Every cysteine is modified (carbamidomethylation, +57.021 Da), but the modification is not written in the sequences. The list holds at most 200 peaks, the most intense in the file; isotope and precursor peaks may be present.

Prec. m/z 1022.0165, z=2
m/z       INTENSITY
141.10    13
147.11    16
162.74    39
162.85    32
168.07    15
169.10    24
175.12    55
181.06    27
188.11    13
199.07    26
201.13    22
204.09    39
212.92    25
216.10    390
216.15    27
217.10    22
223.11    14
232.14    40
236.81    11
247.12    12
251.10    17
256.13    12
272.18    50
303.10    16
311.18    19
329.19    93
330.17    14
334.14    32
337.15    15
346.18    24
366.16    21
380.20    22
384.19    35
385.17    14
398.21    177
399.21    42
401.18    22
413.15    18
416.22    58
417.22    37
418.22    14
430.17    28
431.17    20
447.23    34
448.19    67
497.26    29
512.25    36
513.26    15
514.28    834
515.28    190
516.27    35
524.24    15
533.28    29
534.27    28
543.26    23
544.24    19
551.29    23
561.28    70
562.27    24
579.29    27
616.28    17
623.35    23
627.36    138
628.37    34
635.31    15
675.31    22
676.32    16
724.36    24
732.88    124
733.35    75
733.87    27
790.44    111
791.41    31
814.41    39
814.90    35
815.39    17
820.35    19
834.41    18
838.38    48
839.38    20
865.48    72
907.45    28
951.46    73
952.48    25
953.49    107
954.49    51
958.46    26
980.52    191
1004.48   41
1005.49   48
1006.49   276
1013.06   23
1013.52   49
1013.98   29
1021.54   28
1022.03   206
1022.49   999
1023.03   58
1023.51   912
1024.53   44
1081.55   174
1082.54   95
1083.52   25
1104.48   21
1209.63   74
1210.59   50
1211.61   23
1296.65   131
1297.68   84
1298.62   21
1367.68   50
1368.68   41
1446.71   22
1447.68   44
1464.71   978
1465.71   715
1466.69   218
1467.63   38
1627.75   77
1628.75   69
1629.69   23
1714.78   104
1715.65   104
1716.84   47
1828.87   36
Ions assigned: int. PA-CO = 141.10, int. PA = 169.10, y1 = 175.12, a2 = 188.11, b2-NH3 = 199.07, int. IS = 201.13, b2 = 216.10, b2 iso1 = 217.10, int. SY-CO = 223.11, y2 = 232.14, int. SY = 251.10, int. PAS = 256.13, b3-H2O = 311.18, b3 = 329.19, int. PASQ = 384.19, b4-H2O = 398.21, b4-H2O iso1 = 399.21, b4 = 416.22, y5-NH3 = 497.26, int. PASQGA = 512.25, int. PASQGA iso1 = 513.26, y5 = 514.28, y5 iso1 = 515.28, a5 = 551.29, b5-H2O = 561.28, b5 = 579.29, y6 = 627.36, y6 iso1 = 628.37, y14-NH3 2+ = 724.36, y14 2+ = 732.88, y7 = 790.44, y15 2+ = 814.41, b8 = 834.41, y8 = 953.49, y8 iso1 = 954.49, y9 = 1024.53, y10 = 1081.55, y10 iso1 = 1082.54, y11 = 1209.63, y12 = 1296.65, y13 = 1367.68, y13 iso1 = 1368.68, y14-H2O = 1446.71
Match: SQISYPASQGAYYIPGQGR
Match confidence: secure, 99%
Modified residues: none
Elemental formula: C91H135N25O29
Calculated mass: 2041.9858 Da
Precursor error: +16.0 ppm
Share of listed intensity explained: 34%
Bond coverage: 15 of 18
Protein: Eukaryotic translation initiation factor 4 gamma 1 (EIF4G1, Q04637)
Position in protein: 92-110
Observed mass: 2042.018 Da
Cleavage: one end was not made by the enzyme
Order taken from the database: S1-Q2, P15-Q17

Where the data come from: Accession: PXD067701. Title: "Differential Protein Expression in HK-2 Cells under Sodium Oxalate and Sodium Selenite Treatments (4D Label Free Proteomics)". Sample species: Homo sapiens. Recorded for this sample: strain: HK-2; material: cells. Proteins were proteolysed with trypsin. Which instrument and fragmentation? Q Exactive and HCD.